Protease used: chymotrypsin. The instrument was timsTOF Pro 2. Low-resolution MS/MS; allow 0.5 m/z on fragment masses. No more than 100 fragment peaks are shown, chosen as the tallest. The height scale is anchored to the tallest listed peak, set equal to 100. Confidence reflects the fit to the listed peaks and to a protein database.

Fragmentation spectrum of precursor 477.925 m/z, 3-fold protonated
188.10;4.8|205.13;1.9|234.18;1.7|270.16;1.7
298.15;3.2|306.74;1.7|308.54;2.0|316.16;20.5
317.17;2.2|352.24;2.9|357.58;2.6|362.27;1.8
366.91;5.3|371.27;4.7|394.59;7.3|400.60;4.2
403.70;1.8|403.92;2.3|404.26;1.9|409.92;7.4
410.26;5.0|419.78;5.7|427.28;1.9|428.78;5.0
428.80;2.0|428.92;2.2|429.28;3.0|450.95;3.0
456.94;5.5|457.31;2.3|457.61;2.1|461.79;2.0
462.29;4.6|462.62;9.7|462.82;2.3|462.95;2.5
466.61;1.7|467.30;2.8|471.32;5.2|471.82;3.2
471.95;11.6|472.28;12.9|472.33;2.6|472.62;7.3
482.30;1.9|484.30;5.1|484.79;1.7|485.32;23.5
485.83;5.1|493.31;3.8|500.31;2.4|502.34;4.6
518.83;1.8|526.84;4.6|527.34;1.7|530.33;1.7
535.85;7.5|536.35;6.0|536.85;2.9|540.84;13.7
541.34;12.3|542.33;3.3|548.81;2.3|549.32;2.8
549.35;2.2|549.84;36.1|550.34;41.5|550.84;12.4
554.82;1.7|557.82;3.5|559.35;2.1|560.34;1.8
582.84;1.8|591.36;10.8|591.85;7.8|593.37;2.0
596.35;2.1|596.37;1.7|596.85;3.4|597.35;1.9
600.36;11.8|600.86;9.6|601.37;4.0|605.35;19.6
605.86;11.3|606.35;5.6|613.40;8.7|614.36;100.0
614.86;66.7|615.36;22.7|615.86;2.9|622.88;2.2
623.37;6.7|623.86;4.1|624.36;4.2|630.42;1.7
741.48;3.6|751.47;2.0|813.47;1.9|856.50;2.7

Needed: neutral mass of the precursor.
1430.753 Da, the result of (m/z minus 1.00728) times 3.

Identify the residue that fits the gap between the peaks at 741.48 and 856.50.
Measured gap 115.02 versus residue mass 115.03: a match to aspartate (D).

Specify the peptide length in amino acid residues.
11 amino acid residues.

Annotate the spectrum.
b5	613.40
b6 +K	741.48
b7 +D	856.50
b9++ +LE	549.84
b10++ +E	614.36
y2-H2O	316.16
b9-H2O++	540.84
b10-H2O++	605.35
b4 or b8++	485.32
parent-H2O+++	472.28

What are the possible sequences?
REKAKKDLEEW (prob. 0.99)